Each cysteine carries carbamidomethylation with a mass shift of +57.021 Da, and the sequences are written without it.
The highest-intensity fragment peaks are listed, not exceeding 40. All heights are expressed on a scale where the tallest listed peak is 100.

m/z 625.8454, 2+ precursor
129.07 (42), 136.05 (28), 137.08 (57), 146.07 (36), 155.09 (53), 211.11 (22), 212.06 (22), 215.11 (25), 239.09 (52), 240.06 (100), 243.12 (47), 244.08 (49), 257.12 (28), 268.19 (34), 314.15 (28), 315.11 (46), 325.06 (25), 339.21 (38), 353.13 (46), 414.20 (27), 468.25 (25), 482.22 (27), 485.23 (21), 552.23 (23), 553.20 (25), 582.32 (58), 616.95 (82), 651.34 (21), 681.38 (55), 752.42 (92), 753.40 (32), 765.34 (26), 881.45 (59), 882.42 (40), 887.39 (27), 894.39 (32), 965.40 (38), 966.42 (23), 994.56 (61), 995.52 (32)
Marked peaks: 137.08 (y1-H2O) | 155.09 (y1) | 239.09 (b2-H2O) | 240.06 (b2-NH3) | 257.12 (b2) | 268.19 (y2) | 339.21 (y3) | 353.13 (b3-NH3) | 468.25 (y4) | 482.22 (b4-NH3) | 552.23 (b5-H2O) | 553.20 (b5-NH3) | 582.32 (y5) | 616.95 (precursor-H2O 2+) | 651.34 (b6-H2O) | 681.38 (y6) | 752.42 (y7) | 753.40 (y7 iso1) | 765.34 (b7-H2O) | 881.45 (y8) | 882.42 (y8 iso1) | 894.39 (b8-H2O) | 965.40 (b9-H2O) | 994.56 (y9) | 995.52 (y9 iso1)
Rank 1: QQLEAVNEAIK(+8.01) (firm)
Mods: a heavy SILAC label on K11 | Error: +0.4 ppm | Organism: Homo sapiens | Order taken from the database: none

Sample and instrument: The biological source of the sample is Homo sapiens. MS used: Orbitrap Fusion. Fragment masses are of low resolution, good to about 0.5 m/z.